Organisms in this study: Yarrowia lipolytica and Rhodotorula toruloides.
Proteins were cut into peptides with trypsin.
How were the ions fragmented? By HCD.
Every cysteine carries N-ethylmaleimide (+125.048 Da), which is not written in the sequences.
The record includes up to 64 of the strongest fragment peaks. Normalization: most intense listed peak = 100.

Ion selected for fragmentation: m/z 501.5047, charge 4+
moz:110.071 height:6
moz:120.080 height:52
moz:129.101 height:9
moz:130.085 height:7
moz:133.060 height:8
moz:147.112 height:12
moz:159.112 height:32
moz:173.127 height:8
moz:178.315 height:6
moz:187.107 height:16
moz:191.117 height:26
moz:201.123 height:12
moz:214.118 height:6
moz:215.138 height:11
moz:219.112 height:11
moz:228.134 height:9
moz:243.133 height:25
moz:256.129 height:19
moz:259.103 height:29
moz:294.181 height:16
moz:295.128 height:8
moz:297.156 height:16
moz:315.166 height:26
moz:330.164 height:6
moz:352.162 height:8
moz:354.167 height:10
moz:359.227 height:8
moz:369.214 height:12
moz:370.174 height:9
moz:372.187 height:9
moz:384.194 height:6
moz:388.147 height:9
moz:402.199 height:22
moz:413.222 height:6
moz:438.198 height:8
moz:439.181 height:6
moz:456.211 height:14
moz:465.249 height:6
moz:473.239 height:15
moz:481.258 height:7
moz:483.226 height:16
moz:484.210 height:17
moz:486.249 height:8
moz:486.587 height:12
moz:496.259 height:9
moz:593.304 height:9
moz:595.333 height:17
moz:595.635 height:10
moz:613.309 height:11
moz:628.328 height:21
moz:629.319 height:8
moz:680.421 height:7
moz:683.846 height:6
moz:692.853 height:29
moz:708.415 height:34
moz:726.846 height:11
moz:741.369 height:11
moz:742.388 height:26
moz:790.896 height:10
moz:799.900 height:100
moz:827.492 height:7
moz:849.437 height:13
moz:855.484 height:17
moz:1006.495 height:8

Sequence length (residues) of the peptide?
The peptide has 18 residues.

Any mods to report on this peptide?
No, none to report.

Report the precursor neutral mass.
2001.990 Da, calculated as (m/z − 1.00728) × 4.

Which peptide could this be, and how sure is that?
FASVDVESGRFSKPPHDK
Estimated probability: 0.99

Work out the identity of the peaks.
110.071 -> immonium H, 120.080 -> immonium F, 129.101 -> y1-H2O, 130.085 -> y1-NH3, 147.112 -> y1, 191.117 -> a2, 219.112 -> b2, 297.156 -> y5(2+), 496.259 -> y4, 593.304 -> y5, 595.635 -> y16(3+), 628.328 -> y11(2+), 683.846 -> y12-H2O(2+), 692.853 -> y12(2+), 742.388 -> y13(2+), 790.896 -> y14-H2O(2+), 799.900 -> y14(2+), 849.437 -> y15(2+)

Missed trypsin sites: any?
The sequence shows 1: after R10.